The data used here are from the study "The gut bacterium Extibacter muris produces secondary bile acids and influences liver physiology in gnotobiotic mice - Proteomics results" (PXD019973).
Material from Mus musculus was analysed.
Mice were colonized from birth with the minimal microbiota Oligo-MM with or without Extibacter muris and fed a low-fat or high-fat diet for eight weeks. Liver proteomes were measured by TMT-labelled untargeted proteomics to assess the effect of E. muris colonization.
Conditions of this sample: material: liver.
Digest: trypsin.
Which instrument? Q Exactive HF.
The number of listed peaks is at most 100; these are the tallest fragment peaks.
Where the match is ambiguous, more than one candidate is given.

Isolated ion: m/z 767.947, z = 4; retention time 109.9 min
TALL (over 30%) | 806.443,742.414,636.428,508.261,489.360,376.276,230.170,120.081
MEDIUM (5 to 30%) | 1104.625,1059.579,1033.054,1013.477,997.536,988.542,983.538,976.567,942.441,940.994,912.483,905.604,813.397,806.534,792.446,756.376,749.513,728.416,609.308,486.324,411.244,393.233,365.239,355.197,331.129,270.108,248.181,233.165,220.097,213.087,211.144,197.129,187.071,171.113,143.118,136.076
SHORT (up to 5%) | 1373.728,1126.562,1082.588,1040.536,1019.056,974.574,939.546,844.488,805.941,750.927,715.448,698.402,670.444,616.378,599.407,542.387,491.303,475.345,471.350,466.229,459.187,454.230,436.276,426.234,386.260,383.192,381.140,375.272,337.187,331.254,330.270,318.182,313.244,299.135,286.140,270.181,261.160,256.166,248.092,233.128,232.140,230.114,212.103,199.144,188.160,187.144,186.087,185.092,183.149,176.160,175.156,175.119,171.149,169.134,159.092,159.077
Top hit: [+229.1629]-YN[+0.9840]TFGEALK[+229.1629]QPDGIAVVGIFLK[+229.1629]
Estimated confidence: confident
Modified residues: a TMT 6/10/11-plex tag on the N-terminus, deamidation on N2, a TMT 6/10/11-plex tag on K9 and a TMT 6/10/11-plex tag on K22 | Calculated monoisotopic mass: 3067.7566 Da | Bonds covered: 20 of 21 | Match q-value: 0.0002 | Species: Mus musculus | Observed mass: 3067.759 Da
Fragment annotation: 376.276 (y1) | 489.360 (y2) | 636.428 (y3) | 749.513 (y4) | 806.534 (y5) | 905.604 (y6) | 393.233 (b1) | 508.261 (b2) | 609.308 (b3) | 756.376 (b4) | 813.397 (b5) | 942.441 (b6) | 1013.477 (b7) | 1126.562 (b8) | 742.414 (b9++) | 806.443 (b10++) | 912.483 (b12++) | 940.994 (b13++) | 997.536 (b14++) | 1033.054 (b15++) | 1082.588 (b16++) | 471.350 (y2-H2O) | 365.239 (a1) | 143.118 (int GI-CO) | 159.077 (int GE-CO) | 171.113 (int GI) | 171.149 (int VV-CO) | 185.092 (int PD-CO) | 187.071 (int GE) | 199.144 (int VV) | 213.087 (int PD) | 233.165 (int IF-CO) | 256.166 (int VVG) | 261.160 (int IF) | 270.108 (int PDG) | 270.181 (int AVV) | 286.140 (int DGI) | 318.182 (int GIF) | 383.192 (int PDGI) | 454.230 (int PDGIA) | 486.324 (int K[+229.1629]Q) | 542.387 (int ALK[+229.1629]) | 599.407 (int LK[+229.1629]Q) | 670.444 (int ALK[+229.1629]Q) | 698.402 (int K[+229.1629]QPD) | 120.081 (imm. F) | 136.076 (imm. Y) | 230.170 (intact tag)